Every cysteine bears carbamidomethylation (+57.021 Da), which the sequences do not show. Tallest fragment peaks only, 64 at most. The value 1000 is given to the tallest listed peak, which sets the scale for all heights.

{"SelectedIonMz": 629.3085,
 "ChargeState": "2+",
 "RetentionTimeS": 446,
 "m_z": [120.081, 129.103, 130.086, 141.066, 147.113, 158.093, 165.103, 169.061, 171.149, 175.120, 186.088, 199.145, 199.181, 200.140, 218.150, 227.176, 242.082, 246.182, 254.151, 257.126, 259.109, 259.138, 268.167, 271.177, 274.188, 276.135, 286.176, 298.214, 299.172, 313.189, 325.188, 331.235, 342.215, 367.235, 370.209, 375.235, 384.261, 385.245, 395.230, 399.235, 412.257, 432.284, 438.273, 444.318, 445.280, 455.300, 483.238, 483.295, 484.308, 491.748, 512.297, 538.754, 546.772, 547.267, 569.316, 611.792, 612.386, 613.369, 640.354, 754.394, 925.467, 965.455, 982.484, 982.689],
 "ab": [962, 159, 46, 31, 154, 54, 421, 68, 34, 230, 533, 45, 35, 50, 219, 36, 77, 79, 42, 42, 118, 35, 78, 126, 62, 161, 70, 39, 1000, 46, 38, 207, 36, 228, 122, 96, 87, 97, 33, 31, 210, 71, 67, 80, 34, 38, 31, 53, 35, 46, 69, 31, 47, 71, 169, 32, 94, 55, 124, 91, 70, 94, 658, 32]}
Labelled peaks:
- y1 +R, 175.12
- y2 +V, 274.19
- y3 +T, 375.24
- y4 +H, 512.30
- y5 +G, 569.32
- y6 +A, 640.35
- y7 +N, 754.39
- y9 +GN, 925.47
- y10 +G, 982.48
- y10²⁺, 491.75
- b2 +FQ, 276.14
- y1-NH3, 158.09
- y10-NH3, 965.46
- y10-NH3²⁺, 483.24
- y11-H2O²⁺, 546.77
- y11-NH3²⁺, 547.27
- b2-NH3, 259.11
- immonium F, 120.08
Sequence: FQGGNNAGHTVR
Est. probability: 0.99
Other candidates: none in contention
Calculated monoisotopic mass: 1256.6010 Da
Precursor error: +1.1 ppm
Explained intensity: 38%
Cleavages seen: 9 of 11
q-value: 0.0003
Observed mass: 1256.602 Da
Residues the ladder does not order: F1-Q2, G4-N5

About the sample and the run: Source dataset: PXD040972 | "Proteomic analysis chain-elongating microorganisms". Experimental condition: organism: Clostridium kluyveri-dominated enrichment culture; material: cell pellet; medium: mineral medium. The digest was prepared with trypsin. Instrument = Q Exactive; fragmentation = HCD.